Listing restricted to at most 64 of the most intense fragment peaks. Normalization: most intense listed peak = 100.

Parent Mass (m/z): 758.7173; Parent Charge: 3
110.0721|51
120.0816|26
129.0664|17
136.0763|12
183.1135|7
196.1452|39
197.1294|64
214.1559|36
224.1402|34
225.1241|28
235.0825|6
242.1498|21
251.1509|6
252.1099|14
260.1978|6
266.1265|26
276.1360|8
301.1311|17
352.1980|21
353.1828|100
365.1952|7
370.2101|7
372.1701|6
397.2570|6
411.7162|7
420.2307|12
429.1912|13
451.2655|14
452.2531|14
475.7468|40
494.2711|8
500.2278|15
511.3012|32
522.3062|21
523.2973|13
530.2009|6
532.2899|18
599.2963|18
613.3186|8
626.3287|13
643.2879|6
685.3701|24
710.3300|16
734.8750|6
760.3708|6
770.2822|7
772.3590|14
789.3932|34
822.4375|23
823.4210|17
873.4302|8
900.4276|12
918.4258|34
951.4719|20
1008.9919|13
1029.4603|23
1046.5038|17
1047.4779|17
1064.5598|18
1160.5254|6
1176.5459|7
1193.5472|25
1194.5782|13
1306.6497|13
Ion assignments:
- 260.1978: y2+
- 397.2570: y3+
- 511.3012: y4+
- 626.3287: y5+
- 789.3932: y6+
- 1046.5038: y8+
- 1306.6497: y10+
- 242.1498: b2+
- 370.2101: b3+
- 494.2711: y4-NH3+
- 772.3590: y6-NH3+
- 900.4276: y7-H2O+
- 1029.4603: y8-NH3+
- 1176.5459: y9-NH3+
- 224.1402: b2-H2O+
- 225.1241: b2-NH3+
- 352.1980: b3-H2O+
- 353.1828: b3-NH3+
- 451.2655: b4-H2O+
- 452.2531: b4-NH3+
- 522.3062: b5-H2O+
- 685.3701: b6-H2O+
- 823.4210: b7-NH3+
- 411.7162: b7-H2O++
- 951.4719: b8-NH3+
- 475.7468: b8-H2O++
- 1064.5598: b9-NH3+
- 532.2899: b9-H2O++
- 734.8750: b12-NH3++
- 214.1559: a2+
- 251.1509: int(HI)
- 252.1099: int(NH)
- 266.1265: int(HQ)
- 276.1360: int(FQ)
- 301.1311: int(YH)
- 365.1952: int(NHI)
- 372.1701: int(AYH)
- 429.1912: int(YHQ)
- 500.2278: int(AYHQ)
- 530.2009: int(YDNH)
- 110.0721: imm. H
- 120.0816: imm. F
- 136.0763: imm. Y
Sequences that fit:
1. QLQVAYHQLFQEYDNHIK: very high, 99%
Monoisotopic mass: 2273.1229 Da; Precursor error: +3.1 ppm; Intensity explained: 70%; Source protein: NF-kappa-B essential modulator (IKBKG, Q9Y6K9); Protein positions: 229-246; Precursor neutral mass: 2273.130 Da; Residues whose order the peaks leave open: Q1-L2, V4-Q8, L9-F10, Q11-E12, I17-K18

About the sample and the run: Organism: Homo sapiens. These are HCD spectra.